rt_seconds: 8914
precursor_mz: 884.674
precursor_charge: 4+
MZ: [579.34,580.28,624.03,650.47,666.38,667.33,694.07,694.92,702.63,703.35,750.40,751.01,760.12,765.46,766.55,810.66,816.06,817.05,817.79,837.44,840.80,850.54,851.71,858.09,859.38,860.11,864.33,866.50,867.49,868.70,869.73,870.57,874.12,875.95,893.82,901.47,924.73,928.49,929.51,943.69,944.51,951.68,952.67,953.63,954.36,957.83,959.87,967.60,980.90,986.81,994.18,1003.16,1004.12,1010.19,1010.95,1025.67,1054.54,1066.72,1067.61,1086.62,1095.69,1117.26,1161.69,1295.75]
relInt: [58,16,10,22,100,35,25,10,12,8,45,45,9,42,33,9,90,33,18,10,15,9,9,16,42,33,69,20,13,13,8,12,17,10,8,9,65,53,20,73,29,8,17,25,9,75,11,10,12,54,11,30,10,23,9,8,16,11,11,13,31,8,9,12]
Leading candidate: (tmt)-AMTPEQEETASLLSSVTQGMESAYVSPSGYR
Confidence: 0.90
Formula: C147[13C]4H240N37[15N]O55S2
Calculated mass: 3534.6697 Da
Matched intensity: 36%
Backbone bonds with an ion: 12 of 30
Precursor neutral mass: 3534.667 Da
Fragment assignments: [(666.38, "y6+"), (943.69, "b16-H2O++"), (579.34, "y5+"), (928.49, "y8+"), (765.46, "y7+"), (667.33, "y6+ 13C"), (1095.69, "b19++"), (1003.16, "b17++"), (953.63, "y18++"), (1010.19, "y19++"), (929.51, "y8+ 13C"), (866.50, "y16++"), (952.67, "b16++"), (580.28, "y5+ 13C"), (1086.62, "y10+"), (1066.72, "y20++"), (994.18, "b17-H2O++")]

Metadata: Sample species: Homo sapiens. Enzyme used for proteolysis: trypsin. Fragmentation was carried out by CID, with Orbitrap Fusion Lumos as the instrument. Fragments were measured at unit resolution, so match them within 0.5 m/z.